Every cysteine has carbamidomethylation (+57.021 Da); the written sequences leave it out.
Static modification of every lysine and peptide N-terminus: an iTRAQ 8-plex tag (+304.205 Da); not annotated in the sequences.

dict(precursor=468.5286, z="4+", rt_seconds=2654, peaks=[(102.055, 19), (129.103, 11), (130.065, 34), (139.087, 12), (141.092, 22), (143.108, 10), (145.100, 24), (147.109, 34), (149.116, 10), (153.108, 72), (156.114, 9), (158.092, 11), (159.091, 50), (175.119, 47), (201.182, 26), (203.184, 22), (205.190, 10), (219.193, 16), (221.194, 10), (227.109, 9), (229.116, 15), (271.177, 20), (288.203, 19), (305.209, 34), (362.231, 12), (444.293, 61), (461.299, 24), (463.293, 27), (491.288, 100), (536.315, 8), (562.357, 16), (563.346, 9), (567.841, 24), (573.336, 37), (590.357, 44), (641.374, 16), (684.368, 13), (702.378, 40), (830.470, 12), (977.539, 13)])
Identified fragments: 102.055: imm. E, 158.092: y1-NH3, 159.091: imm. W, 175.119: y1, 271.177: y2-NH3, 288.203: y2, 444.293: y4, 463.293: a1, 491.288: b1, 567.841: y7++, 573.336: y5, 590.357: b2, 641.374: y8++, 684.368: y6-H2O, 702.378: y6
Possible peptides:
1. WVFKEEGVLR (prob. 0.99)
Mods: only the fixed ones; Elemental formula: C74[13C]14H139N21[15N]2O21; Theoretical neutral mass: 1870.0926 Da; Error: -3.9 ppm; Matched intensity: 53%; From protein: Dolichyl-diphosphooligosaccharide--protein glycosyltransferase 48 kDa subunit (DDOST, A0A8C2QYS7); Residues: 322-331; Protein's organism: Capra hircus; Residues the ladder does not order: G7-V8

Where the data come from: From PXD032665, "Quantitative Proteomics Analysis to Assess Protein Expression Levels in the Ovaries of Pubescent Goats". The sample originates from Capra hircus. The sample: strain: Anhui white goat; material: ovary; itraq mix: prepubertal and pubertal ovaries. Protease for the digest: trypsin. Data acquired on Q Exactive HF.